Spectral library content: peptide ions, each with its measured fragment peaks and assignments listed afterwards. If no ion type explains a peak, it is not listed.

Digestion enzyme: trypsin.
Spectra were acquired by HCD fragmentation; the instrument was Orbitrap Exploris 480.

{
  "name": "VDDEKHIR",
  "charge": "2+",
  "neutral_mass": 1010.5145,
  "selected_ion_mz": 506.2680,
  "mz_values": [110.072, 129.115, 175.120, 187.109, 203.067, 215.104, 217.083, 231.063, 245.078, 251.149, 277.184, 288.205, 330.131, 332.700, 341.705, 360.106, 390.217, 390.709, 399.219, 408.236, 425.264, 431.180, 447.727, 448.221, 456.732, 459.175, 497.260, 553.359, 664.388, 665.378, 682.403, 706.319, 780.407, 797.430, 837.421, 894.452, 912.458],
  "intensity_values": [3, 2, 28, 14, 3, 16, 2, 4, 5, 2, 4, 21, 17, 15, 21, 5, 2, 6, 54, 3, 61, 4, 10, 10, 100, 5, 19, 36, 2, 3, 26, 11, 3, 46, 6, 5, 51],
  "label": ["immonium H", "immonium R", "y1", "a2", "int(DD-CO)", "b2", "int(DE-CO)", "int(DD)", "int(DE)", "int(HI)", "y4²⁺", "y2", "b3", "y5-H2O²⁺", "y5²⁺", "int(DDE)", "y6-H2O²⁺", "y6-NH3²⁺", "y6²⁺", "y3-NH3", "y3", "a4", "y7-H2O²⁺", "y7-NH3²⁺", "y7²⁺", "b4", "precursor-H2O²⁺", "y4", "y5-H2O", "y5-NH3", "y5", "b6-H2O", "y6-NH3", "y6", "b7", "y7-H2O", "y7"]
}
How sure: 0.99

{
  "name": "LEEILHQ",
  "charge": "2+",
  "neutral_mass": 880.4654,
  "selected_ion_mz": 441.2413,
  "mz_values": [101.071, 102.055, 110.071, 130.051, 147.077, 215.139, 223.155, 243.134, 251.151, 259.091, 266.126, 284.136, 311.170, 354.166, 364.235, 372.176, 397.219, 485.257, 493.276, 510.306, 621.339, 639.346, 750.377, 768.390],
  "intensity_values": [2, 12, 33, 5, 12, 100, 4, 49, 17, 8, 6, 78, 4, 4, 9, 16, 29, 4, 19, 18, 19, 65, 15, 41],
  "label": ["immonium Q", "immonium E", "immonium H", "y1-NH3", "y1", "a2", "int(LH-CO)", "b2", "int(LH)", "int(EE)", "y2-H2O", "y2", "y5-H2O²⁺", "b3-H2O", "int(ILH)", "b3", "y3", "b4", "y4-NH3", "y4", "y5-H2O", "y5", "y6-H2O", "y6"]
}
How sure: 0.95

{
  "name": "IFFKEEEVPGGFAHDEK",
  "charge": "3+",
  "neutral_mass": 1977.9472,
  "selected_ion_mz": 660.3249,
  "mz_values": [102.056, 110.072, 120.082, 129.103, 147.114, 155.083, 197.129, 212.105, 233.166, 258.147, 261.162, 276.160, 388.138, 462.234, 470.221, 479.227, 516.235, 528.241, 567.269, 599.287, 647.356, 746.352, 794.413, 803.373, 860.396, 923.456, 957.449, 1004.524],
  "intensity_values": [10, 12, 22, 38, 9, 8, 4, 7, 16, 12, 12, 7, 6, 5, 9, 100, 5, 13, 7, 10, 5, 7, 5, 14, 46, 42, 83, 5],
  "label": ["immonium E", "immonium H", "immonium F", "y1-H2O", "y1", "int(PG)", "int(VP)", "int(PGG)", "a2", "y2-H2O", "b2", "y2", "int(EEE)", "b7²⁺", "y9-H2O²⁺", "y9²⁺", "int(KEEE)", "y4", "int(PGGFAH)", "y5", "b5-H2O", "y6", "b6", "y7", "y8", "b7", "y9", "b8-H2O"]
}
How sure: 0.99

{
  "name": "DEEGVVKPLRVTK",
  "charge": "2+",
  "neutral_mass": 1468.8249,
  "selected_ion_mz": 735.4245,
  "mz_values": [129.103, 201.123, 217.084, 228.173, 245.078, 248.163, 374.122, 431.143, 470.821, 502.215, 512.201, 530.211, 548.869, 562.314, 604.379, 613.388, 662.366, 677.913, 713.472, 726.419, 726.913, 841.567, 923.623, 940.638, 1039.712, 1096.733],
  "intensity_values": [22, 4, 12, 8, 23, 5, 13, 45, 5, 21, 8, 36, 30, 5, 5, 41, 10, 28, 100, 27, 43, 60, 4, 71, 6, 15],
  "label": ["y1-H2O", "int(VT)", "a2", "int(VK)", "b2", "y2", "b3", "b4", "y8²⁺", "a5", "b5-H2O", "b5", "y10²⁺", "b10²⁺", "y11-H2O²⁺", "y11²⁺", "b12²⁺", "y12²⁺", "y6", "precursor-H2O²⁺", "precursor-NH3²⁺", "y7", "y8-NH3", "y8", "y9", "y10"]
}
How sure: 0.99